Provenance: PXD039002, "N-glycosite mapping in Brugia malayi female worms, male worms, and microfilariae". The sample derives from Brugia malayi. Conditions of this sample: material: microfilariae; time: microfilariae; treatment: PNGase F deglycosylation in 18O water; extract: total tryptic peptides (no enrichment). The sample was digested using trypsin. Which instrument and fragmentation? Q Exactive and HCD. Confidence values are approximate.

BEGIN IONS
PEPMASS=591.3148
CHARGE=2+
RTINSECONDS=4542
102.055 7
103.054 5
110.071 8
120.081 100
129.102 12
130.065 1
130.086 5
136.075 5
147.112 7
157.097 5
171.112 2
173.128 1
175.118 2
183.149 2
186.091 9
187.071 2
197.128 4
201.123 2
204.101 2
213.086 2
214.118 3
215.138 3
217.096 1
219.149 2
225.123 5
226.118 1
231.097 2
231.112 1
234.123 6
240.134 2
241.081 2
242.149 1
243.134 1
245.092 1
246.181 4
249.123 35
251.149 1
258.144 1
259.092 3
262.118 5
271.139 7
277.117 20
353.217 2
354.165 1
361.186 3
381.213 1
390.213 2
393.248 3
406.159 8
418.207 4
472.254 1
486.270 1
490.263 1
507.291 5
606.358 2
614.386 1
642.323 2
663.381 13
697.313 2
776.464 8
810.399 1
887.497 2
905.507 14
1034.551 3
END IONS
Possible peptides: {"FEELGVNFVK": 0.99}
PTMs: none
Calculated monoisotopic mass: 1180.6128 Da
Mass error: +1.9 ppm
Intensity explained: 80%
Bond coverage: 9 of 9
Neutral mass: 1180.615 Da
Matched peaks: 102.055 is imm(E), 120.081 is imm(F), 129.102 is y1-H2O, 130.086 is y1-NH3, 147.112 is y1, 157.097 is internal-GV, 171.112 is internal-LG, 214.118 is internal-VN, 215.138 is internal-EL-CO, 225.123 is internal-EL-H2O, 231.097 is internal-EE-CO, 234.123 is internal-NF-CO, 241.081 is internal-EE-H2O, 243.134 is internal-EL, 246.181 is y2, 249.123 is a2, 259.092 is internal-EE, 262.118 is internal-NF, 271.139 is internal-GVN, 277.117 is b2, 361.186 is internal-VNF, 393.248 is y3, 406.159 is b3, 418.207 is internal-GVNF, 490.263 is y4-NH3, 507.291 is y4, 606.358 is y5, 663.381 is y6, 776.464 is y7, 887.497 is y8-H2O, 905.507 is y8, 1034.551 is y9